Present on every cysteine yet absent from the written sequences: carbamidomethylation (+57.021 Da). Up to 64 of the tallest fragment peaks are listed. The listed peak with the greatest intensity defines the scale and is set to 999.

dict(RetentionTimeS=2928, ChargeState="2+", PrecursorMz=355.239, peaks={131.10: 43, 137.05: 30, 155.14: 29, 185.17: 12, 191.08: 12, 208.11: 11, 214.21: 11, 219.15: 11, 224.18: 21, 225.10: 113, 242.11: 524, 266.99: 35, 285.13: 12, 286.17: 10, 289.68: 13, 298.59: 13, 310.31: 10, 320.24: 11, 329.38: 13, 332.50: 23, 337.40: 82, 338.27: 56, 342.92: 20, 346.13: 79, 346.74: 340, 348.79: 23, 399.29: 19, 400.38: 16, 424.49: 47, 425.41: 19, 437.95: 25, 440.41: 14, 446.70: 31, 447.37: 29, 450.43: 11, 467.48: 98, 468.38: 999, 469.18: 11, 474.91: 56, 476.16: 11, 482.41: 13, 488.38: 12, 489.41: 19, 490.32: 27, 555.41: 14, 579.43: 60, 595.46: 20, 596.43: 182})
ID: ALGILSK(+8.01)
Probability correct: 0.70
Alternatives: something unlisted (prob. 0.30)
Measured neutral mass: 708.463 Da
Fragment assignments: y1-18 = 137.05 | y1 = 155.14 | y2-17 or b3-17 = 225.10 | y2 or b3 = 242.11 | b4-18 or y3-18 = 337.40 | y4 = 468.38 | y4 M+1 = 469.18

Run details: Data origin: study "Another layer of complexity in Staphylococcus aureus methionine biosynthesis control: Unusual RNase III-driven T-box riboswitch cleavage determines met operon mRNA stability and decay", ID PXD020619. Sample source (organism): Staphylococcus aureus subsp. aureus str. Newman. The peptides come from proteins digested with trypsin. Fragmented by CID. Fragments were measured at unit resolution, so match them within 0.5 m/z.